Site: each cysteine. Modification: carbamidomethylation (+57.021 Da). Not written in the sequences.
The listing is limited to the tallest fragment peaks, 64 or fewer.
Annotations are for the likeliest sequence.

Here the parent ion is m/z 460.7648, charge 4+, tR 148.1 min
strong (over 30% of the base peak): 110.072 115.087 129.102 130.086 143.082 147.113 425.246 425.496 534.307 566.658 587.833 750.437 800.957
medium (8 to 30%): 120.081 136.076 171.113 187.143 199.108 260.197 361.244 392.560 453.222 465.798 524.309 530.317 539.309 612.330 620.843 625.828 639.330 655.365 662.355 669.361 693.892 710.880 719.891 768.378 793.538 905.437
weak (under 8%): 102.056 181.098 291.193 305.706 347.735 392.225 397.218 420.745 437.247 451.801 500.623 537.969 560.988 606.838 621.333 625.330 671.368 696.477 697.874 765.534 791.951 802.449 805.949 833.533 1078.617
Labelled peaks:
y1 +K: 147.113
y2 +L: 260.197
y3 +T: 361.244
y4 +Y: 524.309
y5 +D: 639.330
y6 +E: 768.378
y7 +H: 905.437
y7^2: 453.222
y11^2: 693.892
y12^2 +L: 750.437
y12^3: 500.623
y13^2 +T: 800.957
y13^3: 534.307
y14^3 +P: 566.658
y14^4: 425.246
b2 +AA: 143.082
y1-18: 129.102
y1-17: 130.086
y13-18^2: 791.951
a2: 115.087
internal PT-28: 171.113
internal PT-18: 181.098
internal PT: 199.108
E immonium: 102.056
H immonium: 110.072
Y immonium: 136.076
y14^4 isotope: 425.496
ID: AAPTLLRLVHEDYTLK 99%
Modified residues: none
Chemical formula: C84H138N22O24
Calculated monoisotopic mass: 1839.0254 Da
Neutral mass: 1839.030 Da
Order taken from the database: L6-V9

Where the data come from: The analysed material came from Homo sapiens. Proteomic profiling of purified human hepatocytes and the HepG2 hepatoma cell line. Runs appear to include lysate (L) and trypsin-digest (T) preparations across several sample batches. Sample conditions: method: Q Exactive, LC-MS/MS. The digestion used trypsin. Fragmentation type: HCD.